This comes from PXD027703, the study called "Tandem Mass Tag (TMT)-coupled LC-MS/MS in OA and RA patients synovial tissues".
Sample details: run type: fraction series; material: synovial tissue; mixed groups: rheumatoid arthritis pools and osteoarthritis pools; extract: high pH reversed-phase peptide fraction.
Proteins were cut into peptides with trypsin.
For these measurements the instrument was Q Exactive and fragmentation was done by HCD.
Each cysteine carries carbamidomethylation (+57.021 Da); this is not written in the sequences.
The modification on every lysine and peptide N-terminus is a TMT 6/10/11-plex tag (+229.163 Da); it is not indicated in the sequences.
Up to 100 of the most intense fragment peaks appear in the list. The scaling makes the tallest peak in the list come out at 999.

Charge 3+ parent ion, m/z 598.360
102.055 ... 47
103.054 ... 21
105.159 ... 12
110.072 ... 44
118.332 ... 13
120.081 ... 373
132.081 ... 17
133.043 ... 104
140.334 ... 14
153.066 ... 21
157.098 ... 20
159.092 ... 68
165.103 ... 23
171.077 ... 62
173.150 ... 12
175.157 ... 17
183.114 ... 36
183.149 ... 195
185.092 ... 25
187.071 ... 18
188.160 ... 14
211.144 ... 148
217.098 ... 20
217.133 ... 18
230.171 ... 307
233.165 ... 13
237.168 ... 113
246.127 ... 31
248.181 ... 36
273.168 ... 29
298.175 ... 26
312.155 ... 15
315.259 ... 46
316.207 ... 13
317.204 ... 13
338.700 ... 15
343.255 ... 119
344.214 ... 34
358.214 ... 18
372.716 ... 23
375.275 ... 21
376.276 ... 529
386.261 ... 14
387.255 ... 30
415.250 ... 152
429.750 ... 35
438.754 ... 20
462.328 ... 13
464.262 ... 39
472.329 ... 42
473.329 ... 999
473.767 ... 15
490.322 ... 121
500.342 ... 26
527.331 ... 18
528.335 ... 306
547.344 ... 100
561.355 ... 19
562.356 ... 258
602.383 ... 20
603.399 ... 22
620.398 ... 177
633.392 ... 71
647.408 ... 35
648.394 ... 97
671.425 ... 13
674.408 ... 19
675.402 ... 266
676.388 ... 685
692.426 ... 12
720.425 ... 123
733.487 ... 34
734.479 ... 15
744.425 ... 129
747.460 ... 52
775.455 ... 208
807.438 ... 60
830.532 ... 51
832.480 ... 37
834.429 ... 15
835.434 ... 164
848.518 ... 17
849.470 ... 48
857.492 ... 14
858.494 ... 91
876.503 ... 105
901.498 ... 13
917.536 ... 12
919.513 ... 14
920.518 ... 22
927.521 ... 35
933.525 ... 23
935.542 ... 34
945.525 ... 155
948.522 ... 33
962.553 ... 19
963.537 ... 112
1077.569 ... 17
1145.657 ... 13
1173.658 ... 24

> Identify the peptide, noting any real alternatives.
LFGEVTSPLFPK
Est. probability: 99%

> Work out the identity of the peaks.
y1: 376.28
y2: 473.33
y2++: 237.17
y3: 620.40
y4: 733.49
y5: 830.53
b1: 343.26
b2: 490.32
b3: 547.34
b4: 676.39
b5: 775.46
b6: 876.50
b7: 963.54
y3-H2O: 602.38
b6-H2O: 858.49
b7-H2O: 945.53
a1: 315.26
a2: 462.33
a4: 648.39
a5: 747.46
a7: 935.54
internal SP-CO: 157.10
internal PL-CO: 183.15
internal SP: 185.09
internal GE: 187.07
internal PL: 211.14
internal SPL: 298.18
internal PLF: 358.21
immonium E: 102.06
immonium F: 120.08
tag ion: 230.17

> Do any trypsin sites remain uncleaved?
Zero.